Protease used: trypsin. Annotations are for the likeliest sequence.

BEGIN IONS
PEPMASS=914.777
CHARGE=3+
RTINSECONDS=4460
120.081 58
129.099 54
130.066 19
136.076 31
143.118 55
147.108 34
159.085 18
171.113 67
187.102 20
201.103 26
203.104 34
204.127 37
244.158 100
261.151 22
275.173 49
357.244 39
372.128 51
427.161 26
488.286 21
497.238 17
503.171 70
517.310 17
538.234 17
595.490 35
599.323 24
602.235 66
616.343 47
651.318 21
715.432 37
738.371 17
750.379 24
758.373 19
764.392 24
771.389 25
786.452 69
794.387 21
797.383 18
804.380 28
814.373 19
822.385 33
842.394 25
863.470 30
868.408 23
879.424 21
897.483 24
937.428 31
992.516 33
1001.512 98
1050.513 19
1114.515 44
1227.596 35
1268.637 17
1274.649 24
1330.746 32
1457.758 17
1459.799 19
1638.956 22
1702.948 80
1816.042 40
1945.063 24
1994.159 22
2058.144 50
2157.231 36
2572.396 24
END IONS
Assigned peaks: 275.173: y3 +AGK | 488.286: y5 +NV | 616.343: y6 +Q | 786.452: y8 +AV | 1274.649: y13 | 863.470: b8 | 992.516: b9 +E | 1268.637: b11 +FE | 897.483: y9-17 | 599.323: b6-18 | 120.081: F immonium
Rank 1: ILN[Deamidated]GFAFVEFEEADSASQAVQNVAGK (leaning)
Measured neutral mass: 2741.309 Da